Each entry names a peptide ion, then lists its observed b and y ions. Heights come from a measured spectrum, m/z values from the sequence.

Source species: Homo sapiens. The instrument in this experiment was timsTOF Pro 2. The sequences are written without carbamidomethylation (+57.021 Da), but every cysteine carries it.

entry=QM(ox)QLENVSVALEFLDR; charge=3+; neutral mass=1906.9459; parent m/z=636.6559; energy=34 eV
 Peak m/z       int Annotation
  403.230       340        y3
  517.244       594        b4
  550.298       745        y4
  646.286       707        b5
  679.341       546        y5
  760.329       875        b6
  792.425       578        y6
  859.398       518        b7
  863.462       999        y7
  962.531       551        y8
 1049.563       146        y9
 1116.535       173       b10
$$$$

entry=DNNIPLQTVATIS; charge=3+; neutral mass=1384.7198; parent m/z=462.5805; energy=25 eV
 Peak m/z       int Annotation
  230.077       917        b2
  457.204       657        b4
  554.257       568        b5
  832.477       910        y8
  929.530       999        y9
$$$$

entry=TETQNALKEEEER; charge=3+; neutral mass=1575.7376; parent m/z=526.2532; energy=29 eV
 Peak m/z       int Annotation
  332.145       619        b3
  410.196       999     y6^2+
  460.204       518        b4
  508.256       871     b9^2+
  562.247       573        y4
  572.778       802    b10^2+
  574.247       775        b5
  623.307       541    y10^2+
  637.299       738    b11^2+
  673.831       646    y11^2+
  691.289       623        y5
  738.352       367    y12^2+
  819.384       362        y6
 1117.548       275        y9
$$$$

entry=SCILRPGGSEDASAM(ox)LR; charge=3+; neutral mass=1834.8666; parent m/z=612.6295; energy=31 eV
 Peak m/z       int Annotation
  248.070       844        b2
  435.238       478        y3
  506.276       270        y4
  593.308       613        y5
  622.290       849    b12^2+
  630.339       536        b5
  681.825       652    y13^2+
  738.367       734    y14^2+
  779.372       232        y7
  784.413       434        b7
  794.909       999    y15^2+
  841.435       357        b8
  928.467       106        b9
  995.446       154        y9
 1109.489       236       y11
$$$$

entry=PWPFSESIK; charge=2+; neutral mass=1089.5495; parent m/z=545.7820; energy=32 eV
 Peak m/z       int Annotation
  260.197       999        y2
  284.139       774        b2
  347.229       830        y3
  476.271       918        y4
  563.304       768        y5
  710.372       580        y6
  807.425       762        y7
  831.367       662        b7
  993.504       874        y8
$$$$